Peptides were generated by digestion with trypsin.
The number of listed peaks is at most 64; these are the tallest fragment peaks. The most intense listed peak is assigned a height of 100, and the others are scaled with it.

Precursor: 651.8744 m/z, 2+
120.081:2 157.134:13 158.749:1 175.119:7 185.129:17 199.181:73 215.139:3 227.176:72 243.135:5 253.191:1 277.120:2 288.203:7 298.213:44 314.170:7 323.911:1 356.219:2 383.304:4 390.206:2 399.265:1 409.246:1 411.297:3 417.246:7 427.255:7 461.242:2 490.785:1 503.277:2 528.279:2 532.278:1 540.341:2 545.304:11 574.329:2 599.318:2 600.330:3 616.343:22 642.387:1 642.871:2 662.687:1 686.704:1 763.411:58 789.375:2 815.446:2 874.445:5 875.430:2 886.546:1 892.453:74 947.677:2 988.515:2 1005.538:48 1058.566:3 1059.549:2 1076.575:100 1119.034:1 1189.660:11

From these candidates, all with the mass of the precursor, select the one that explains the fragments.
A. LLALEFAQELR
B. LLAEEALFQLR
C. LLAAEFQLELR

A fits best. For the b and y ions, the match counts are 15 for A, 9 for B and 9 for C.

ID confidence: firm, 99%
Identified fragments:
120.081	imm F
157.134	internal LA-CO
175.119	y1
185.129	internal LA
199.181	a2
215.139	internal LE-CO
227.176	b2
243.135	internal LE
277.120	internal EF
288.203	y2
298.213	b3
314.170	internal ALE
383.304	a4
390.206	internal LEF
411.297	b4
417.246	y3
427.255	internal LALE
461.242	internal ALEF
503.277	y8²⁺
528.279	y4-NH3
540.341	b5
545.304	y4
599.318	y5-NH3
616.343	y5
642.871	prec-H2O²⁺
763.411	y6
874.445	y7-H2O
875.430	y7-NH3
892.453	y7
988.515	y8-NH3
1005.538	y8
1058.566	y9-H2O
1059.549	y9-NH3
1076.575	y9
1189.660	y10